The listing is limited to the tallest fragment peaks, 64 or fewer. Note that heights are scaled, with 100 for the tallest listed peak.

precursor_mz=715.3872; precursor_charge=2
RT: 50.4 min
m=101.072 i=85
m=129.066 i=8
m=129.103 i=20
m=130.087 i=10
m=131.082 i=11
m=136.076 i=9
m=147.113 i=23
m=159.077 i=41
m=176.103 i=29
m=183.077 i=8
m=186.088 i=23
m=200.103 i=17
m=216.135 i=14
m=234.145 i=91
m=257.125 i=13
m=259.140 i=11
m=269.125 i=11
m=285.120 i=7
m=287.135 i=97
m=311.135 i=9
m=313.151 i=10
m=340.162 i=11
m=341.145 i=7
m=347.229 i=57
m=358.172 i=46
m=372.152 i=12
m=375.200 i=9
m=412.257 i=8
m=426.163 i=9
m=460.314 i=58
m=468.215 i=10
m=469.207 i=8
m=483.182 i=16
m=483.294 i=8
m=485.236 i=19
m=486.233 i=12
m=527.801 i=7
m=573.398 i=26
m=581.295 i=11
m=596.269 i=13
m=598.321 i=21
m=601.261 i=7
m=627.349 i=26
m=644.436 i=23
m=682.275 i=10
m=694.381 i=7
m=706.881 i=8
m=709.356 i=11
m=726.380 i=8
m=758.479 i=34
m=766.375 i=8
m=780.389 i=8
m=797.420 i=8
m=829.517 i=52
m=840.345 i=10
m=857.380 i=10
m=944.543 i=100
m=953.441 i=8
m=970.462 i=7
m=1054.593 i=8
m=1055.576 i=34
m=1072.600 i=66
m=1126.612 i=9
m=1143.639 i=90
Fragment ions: 147.113 (y1), 234.145 (y2), 347.229 (y3), 460.314 (y4), 573.398 (y5), 644.436 (y6), 758.479 (y7), 829.517 (y8), 944.543 (y9), 1072.600 (y10), 1143.639 (y11), 159.077 (b2), 287.135 (b3), 358.172 (b4), 486.233 (b5), 601.261 (b6), 857.380 (b9), 970.462 (b10), 129.103 (y1-H2O), 130.087 (y1-NH3), 216.135 (y2-H2O), 1054.593 (y10-H2O), 1055.576 (y10-NH3), 527.801 (y10-H2O^2), 1126.612 (y11-NH3), 627.349 (y12-H2O^2), 269.125 (b3-H2O), 340.162 (b4-H2O), 341.145 (b4-NH3), 469.207 (b5-NH3), 840.345 (b9-NH3), 953.441 (b10-NH3), 131.082 (a2), 259.140 (a3), 186.088 (internal GQ), 200.103 (internal QA), 257.125 (internal GQA), 372.152 (internal DANA), 412.257 (internal NALL), 101.072 (imm Q)
Best candidate: TGQAQDANALLISK, 99%
Modifications: none
Formula: C60H104N18O22
Theoretical neutral mass: 1428.7573 Da
Error: +1.8 ppm
Matched intensity: 82%
Bond coverage: 12 of 13
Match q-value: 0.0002
Taxon: Segatella baroniae
Order taken from the database: T1-G2

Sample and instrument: The sample was prepared from Segatella baroniae B14. The sample: strain: B14; material: cells; medium: M2-B. Protease: trypsin. Setup: Q Exactive HF, HCD.